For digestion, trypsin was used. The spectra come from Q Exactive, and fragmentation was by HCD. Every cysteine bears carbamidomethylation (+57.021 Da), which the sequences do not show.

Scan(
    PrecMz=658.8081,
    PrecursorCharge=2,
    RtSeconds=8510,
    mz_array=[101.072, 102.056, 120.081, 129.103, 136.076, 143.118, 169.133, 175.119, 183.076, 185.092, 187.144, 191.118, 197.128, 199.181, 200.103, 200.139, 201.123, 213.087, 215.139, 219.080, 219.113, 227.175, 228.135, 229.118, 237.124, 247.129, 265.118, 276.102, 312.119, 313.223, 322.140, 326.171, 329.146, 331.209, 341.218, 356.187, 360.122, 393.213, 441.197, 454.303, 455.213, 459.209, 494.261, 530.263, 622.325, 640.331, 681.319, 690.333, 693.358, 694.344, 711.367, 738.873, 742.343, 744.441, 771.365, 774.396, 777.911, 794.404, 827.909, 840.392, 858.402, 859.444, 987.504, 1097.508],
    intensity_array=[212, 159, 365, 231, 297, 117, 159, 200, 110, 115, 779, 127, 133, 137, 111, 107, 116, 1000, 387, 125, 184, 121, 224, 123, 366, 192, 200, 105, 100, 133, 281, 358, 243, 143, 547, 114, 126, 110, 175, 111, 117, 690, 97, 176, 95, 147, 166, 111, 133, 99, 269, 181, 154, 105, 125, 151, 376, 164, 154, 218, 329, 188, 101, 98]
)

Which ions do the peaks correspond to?
- 101.07: a1
- 102.06: E immonium
- 183.08: b2-NH3
- 200.10: b2
- 229.12: y2-H2O
- 247.13: y2
- 312.12: b3-NH3
- 326.17: internal PDL
- 329.15: b3
- 360.12: internal M(ox)PD
- 441.20: y4-H2O
- 459.21: y4
- 530.26: internal PTLAM(ox)
- 622.33: b6-H2O
- 640.33: b6
- 693.36: b7-H2O
- 694.34: b7-NH3
- 711.37: b7
- 794.40: b8-CH4SO
- 840.39: b8-H2O
- 858.40: b8

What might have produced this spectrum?
QAEPTLAM(ox)PDLD
Confidence in the match: 99%
Next best: none

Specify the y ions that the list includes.
y2 and y4.

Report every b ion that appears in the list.
b2, b3, b6, b7 and b8.